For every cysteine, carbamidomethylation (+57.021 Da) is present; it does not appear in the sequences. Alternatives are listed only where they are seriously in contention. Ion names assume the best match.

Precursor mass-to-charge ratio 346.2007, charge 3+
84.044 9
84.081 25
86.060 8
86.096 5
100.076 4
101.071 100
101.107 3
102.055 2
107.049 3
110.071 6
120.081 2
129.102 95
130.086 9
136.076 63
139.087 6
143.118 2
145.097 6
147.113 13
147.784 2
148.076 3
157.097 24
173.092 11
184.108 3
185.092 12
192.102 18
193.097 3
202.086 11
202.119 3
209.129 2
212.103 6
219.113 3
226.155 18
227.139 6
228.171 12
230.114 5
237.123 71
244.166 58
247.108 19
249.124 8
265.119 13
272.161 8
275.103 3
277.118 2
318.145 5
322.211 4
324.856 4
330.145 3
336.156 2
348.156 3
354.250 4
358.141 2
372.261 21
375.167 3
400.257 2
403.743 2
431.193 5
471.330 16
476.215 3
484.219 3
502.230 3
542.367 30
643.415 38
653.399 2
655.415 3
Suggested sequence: not identified

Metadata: Sampled organism(s): Borreliella burgdorferi. Recorded for this sample: run type: fraction series; strain: B31-5A4; extract: total proteome, high pH reversed-phase fractionation; fraction: fraction 5.